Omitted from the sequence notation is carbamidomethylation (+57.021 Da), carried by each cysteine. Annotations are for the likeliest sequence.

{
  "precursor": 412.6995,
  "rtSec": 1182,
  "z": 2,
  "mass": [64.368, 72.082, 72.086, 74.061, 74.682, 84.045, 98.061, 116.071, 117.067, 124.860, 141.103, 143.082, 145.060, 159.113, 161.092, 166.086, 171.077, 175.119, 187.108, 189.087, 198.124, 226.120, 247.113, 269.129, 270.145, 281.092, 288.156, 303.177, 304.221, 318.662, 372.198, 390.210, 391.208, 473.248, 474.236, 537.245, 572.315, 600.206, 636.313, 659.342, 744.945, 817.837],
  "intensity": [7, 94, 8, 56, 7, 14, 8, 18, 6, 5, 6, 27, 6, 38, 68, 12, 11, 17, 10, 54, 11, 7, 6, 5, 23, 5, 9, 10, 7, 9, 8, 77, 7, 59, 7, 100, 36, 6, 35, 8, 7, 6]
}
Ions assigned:
72.082	V immonium
74.061	a1
84.045	Q-NH3 immonium
159.113	internal-SV-CO
161.092	a2
171.077	b2-H2O
175.119	y1
187.108	internal-SV
189.087	b2
247.113	internal-VM(ox)
269.129	y4++
270.145	b3-H2O
288.156	b3
303.177	y2
318.662	y5++
372.198	y3-H2O
390.210	y3
473.248	y4-CH4SO
537.245	y4
572.315	y5-CH4SO
636.313	y5
Candidate peptides:
* TSVM(ox)SQR - confident
PTMs: oxidation on M4
Elemental formula: C31H57N11O13S
Calculated monoisotopic mass: 823.3858 Da
Bonds covered: 5 of 6
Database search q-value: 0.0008
Source protein: Uncharacterized protein (AWC38_SpisGene13927, A0A2B4RVF2)
Residues: 146-152
Protein's organism: Stylophora pistillata

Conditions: Species of origin: Stylophora pistillata. Conditions of this sample: material: skeleton organic matrix; extract: water-insoluble organic matrix (ISOM). Digestion enzyme: trypsin. The data come from Orbitrap Fusion Lumos.